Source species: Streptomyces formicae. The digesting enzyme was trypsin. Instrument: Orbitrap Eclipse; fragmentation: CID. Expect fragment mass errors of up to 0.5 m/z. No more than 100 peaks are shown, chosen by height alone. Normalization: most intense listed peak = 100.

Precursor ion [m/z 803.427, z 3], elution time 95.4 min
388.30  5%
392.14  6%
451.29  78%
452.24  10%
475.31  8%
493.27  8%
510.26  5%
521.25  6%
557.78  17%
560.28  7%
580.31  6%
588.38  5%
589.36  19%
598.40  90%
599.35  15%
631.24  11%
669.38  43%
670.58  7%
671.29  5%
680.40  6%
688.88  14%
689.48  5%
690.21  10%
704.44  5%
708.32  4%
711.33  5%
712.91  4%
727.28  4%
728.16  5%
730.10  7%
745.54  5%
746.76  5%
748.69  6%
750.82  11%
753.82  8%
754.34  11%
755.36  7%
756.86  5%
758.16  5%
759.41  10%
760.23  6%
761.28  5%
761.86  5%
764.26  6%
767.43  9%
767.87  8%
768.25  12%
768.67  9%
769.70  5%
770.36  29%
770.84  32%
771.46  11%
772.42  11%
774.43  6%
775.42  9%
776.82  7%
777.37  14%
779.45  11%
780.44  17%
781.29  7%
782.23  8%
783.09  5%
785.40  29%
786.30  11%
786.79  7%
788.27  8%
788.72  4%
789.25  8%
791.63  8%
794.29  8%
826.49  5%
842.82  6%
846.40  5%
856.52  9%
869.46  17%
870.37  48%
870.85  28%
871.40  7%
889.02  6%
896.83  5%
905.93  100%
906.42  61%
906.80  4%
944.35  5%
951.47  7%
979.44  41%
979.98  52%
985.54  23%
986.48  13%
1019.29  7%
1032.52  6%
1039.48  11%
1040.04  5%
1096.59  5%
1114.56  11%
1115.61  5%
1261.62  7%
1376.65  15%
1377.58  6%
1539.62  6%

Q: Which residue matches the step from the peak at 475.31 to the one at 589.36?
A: A gap of 114.05 fits asparagine (N), residue mass 114.04.

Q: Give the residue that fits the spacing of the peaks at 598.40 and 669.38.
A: The residue matching the gap of 70.98 is alanine (A), residue mass 71.04.

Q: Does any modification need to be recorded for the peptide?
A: Yes, it has a TMTpro tag on the N-terminus and a TMTpro tag on K16.

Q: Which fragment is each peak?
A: 451.29 -> y1+, 598.40 -> y2+, 669.38 -> y3+, 869.46 -> y5+, 1032.52 -> y6+, 777.37 -> y10++, 475.31 -> b2+, 589.36 -> b3+, 856.52 -> b6+, 985.54 -> b7+, 493.27 -> b7++, 1114.56 -> b8+, 557.78 -> b8++, 1261.62 -> b9+, 631.24 -> b9++, 1376.65 -> b10+, 688.88 -> b10++, 770.84 -> b11++, 870.37 -> b13++, 905.93 -> b14++, 979.44 -> b15++, 580.31 -> y2-H2O+, 780.44 -> y4-H2O+, 767.87 -> y10-H2O++, 1096.59 -> b8-H2O+, 452.24 -> y1+ iso1, 599.35 -> y2+ iso1, 670.58 -> y3+ iso1, 781.29 -> y4-H2O+ iso1, 986.48 -> b7+ iso1, 1115.61 -> b8+ iso1, 1377.58 -> b10+ iso1

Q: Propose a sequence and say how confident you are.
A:
1. (tmtpro)-VANPLGEEFDYAEAFK(tmtpro)	99%

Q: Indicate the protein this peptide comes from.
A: Catalase-peroxidase (katG, A0A291Q0V3), residues 55 to 70.

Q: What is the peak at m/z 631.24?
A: Ion b9++ is the peak at m/z 631.24: the first 9 residues (VANPLGEEF), charge 2+.